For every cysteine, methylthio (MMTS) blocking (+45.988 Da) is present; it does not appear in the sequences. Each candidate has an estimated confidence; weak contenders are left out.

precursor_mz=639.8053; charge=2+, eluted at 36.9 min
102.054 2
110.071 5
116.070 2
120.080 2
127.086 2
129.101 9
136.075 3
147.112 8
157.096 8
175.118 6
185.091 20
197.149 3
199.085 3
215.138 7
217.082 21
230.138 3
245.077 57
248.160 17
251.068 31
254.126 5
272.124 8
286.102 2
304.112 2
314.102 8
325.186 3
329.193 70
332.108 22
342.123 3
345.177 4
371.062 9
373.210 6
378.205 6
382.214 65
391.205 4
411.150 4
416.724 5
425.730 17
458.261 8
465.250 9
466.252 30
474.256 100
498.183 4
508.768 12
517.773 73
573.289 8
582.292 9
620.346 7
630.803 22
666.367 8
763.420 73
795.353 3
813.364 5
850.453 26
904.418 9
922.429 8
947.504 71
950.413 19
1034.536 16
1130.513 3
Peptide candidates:
* DESPSPSLHPGR	99%
Formula: C53H83N17O20
Theoretical neutral mass: 1277.6000 Da
Explained intensity: 84%
Backbone bonds with an ion: 9 of 11
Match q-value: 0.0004
Protein match: Calcium binding EGF domain protein (HPBE_LOCUS5307, A0A183FFJ6)
Residues: 76-87
Taxon: Heligmosomoides polygyrus
Precursor neutral mass: 1277.596 Da
Marked peaks: 102.054 Imm-E; 110.071 Imm-H; 157.096 internal SP-CO; 175.118 y1; 185.091 internal SP; 217.082 a2; 245.077 b2; 272.124 internal SPS; 304.112 a3; 314.102 b3-H2O; 329.193 y3; 332.108 b3; 373.210 y7-H2O^2+; 382.214 y7^2+; 411.150 b4-H2O; 416.724 y8-H2O^2+; 425.730 y8^2+; 465.250 y9-H2O^2+; 466.252 y4; 474.256 y9^2+; 498.183 b5-H2O; 508.768 y10-H2O^2+; 517.773 y10^2+; 573.289 y11-H2O^2+; 582.292 y11^2+; 630.803 precursor-H2O^2+; 666.367 y6; 763.420 y7; 795.353 b8-H2O; 813.364 b8; 850.453 y8; 922.429 a9; 947.504 y9; 950.413 b9; 1034.536 y10

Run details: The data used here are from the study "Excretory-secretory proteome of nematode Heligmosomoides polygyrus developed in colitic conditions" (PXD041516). Sample source (organism): Heligmosomoides polygyrus bakeri. Recorded for this sample: material: excretory-secretory products; time: L4 stage (6 days post infection). The peptides come from proteins digested with trypsin. Recorded on LTQ Orbitrap Elite.